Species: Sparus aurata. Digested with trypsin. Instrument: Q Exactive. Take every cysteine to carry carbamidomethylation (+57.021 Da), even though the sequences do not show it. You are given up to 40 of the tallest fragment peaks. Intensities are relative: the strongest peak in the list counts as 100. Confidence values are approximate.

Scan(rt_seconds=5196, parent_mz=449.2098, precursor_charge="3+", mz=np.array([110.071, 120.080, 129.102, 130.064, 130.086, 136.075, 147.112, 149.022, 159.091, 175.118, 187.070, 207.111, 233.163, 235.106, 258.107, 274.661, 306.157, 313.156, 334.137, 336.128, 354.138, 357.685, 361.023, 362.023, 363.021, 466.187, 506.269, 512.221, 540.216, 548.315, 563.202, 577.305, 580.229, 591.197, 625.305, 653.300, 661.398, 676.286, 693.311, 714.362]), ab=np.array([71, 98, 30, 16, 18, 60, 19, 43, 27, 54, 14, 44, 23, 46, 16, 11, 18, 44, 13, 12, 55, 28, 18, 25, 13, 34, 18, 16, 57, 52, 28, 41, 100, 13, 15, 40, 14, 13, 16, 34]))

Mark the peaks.
y4	580.229
H immonium	110.071
b4	540.216
b3	354.138
y1	175.118
b5	653.300
y3	466.187
y4-NH3	563.202
W immonium	159.091
y2	306.157
b8-NH3++	512.221
y5	693.311
a5	625.305
y5-NH3	676.286
b3-H2O	336.128

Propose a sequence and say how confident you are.
SEHWIINCMR
Chance of being right: 99%

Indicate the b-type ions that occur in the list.
b3, b4 and b5.

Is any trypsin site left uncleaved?
No, none.

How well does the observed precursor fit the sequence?
Taking 449.2095 as the calculated m/z, the error equals +0.6 ppm.